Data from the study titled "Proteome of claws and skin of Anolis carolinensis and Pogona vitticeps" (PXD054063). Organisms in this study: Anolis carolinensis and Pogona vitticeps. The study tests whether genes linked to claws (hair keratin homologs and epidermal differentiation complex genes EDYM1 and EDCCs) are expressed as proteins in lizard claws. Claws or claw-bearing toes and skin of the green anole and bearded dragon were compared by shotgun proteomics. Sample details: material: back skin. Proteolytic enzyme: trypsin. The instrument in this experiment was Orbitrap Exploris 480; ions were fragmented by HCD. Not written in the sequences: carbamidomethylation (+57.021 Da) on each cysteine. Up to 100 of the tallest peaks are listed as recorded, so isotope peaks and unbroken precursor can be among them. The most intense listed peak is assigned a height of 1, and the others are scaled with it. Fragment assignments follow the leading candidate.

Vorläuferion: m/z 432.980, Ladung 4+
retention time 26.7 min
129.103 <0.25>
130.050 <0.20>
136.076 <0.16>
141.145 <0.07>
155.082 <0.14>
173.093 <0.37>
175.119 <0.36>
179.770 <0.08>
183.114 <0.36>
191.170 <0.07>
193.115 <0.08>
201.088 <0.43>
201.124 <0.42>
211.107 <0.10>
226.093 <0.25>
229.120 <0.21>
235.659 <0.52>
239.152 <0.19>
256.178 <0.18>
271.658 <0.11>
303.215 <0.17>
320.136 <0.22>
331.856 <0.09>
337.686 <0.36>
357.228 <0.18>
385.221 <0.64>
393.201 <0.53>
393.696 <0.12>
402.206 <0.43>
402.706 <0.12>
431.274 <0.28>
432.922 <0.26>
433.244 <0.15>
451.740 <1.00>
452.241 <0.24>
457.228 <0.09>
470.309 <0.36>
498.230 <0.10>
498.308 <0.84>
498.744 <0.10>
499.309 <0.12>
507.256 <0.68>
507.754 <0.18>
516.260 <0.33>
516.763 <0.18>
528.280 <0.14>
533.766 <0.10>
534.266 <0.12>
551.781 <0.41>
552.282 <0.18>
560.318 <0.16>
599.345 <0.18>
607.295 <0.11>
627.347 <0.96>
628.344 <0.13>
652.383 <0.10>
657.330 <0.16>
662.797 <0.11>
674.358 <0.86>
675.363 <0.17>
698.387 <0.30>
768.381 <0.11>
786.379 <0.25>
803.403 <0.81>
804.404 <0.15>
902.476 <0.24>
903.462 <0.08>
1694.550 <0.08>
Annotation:
internal EA-CO 173.093
y1 175.119
b3++ 193.115
internal EA 201.088
internal EV-CO 201.124
internal EV-H2O 211.107
internal EV 229.120
b2-NH3 239.152
b2 256.178
y4-H2O++ 271.658
y2 303.215
y5++ 337.686
a3 357.228
b3 385.221
y6-H2O++ 393.201
y6-NH3++ 393.696
y6++ 402.206
y6++ 13C 402.706
y3 431.274
y7++ 451.740
y7++ 13C 452.241
a4 470.309
b4 498.308
b4 13C 499.309
y8-H2O++ 507.256
y8-H2O++ 13C 507.754
y8++ 516.260
y8++ 13C 516.763
b9++ 528.280
y9++ 551.781
y9++ 13C 552.282
y4 560.318
y10-H2O++ 607.295
b5 627.347
y5-NH3 657.330
y5 674.358
y5 13C 675.363
b6 698.387
y6-NH3 786.379
y6 803.403
y6 13C 804.404
y7 902.476
Suggested sequence: VRELEAEVENEQKR 99%
Modified residues: none; Elemental formula: C71H121N23O27; Calculated monoisotopic mass: 1727.8802 Da; Residues whose order the peaks leave open: V1-R2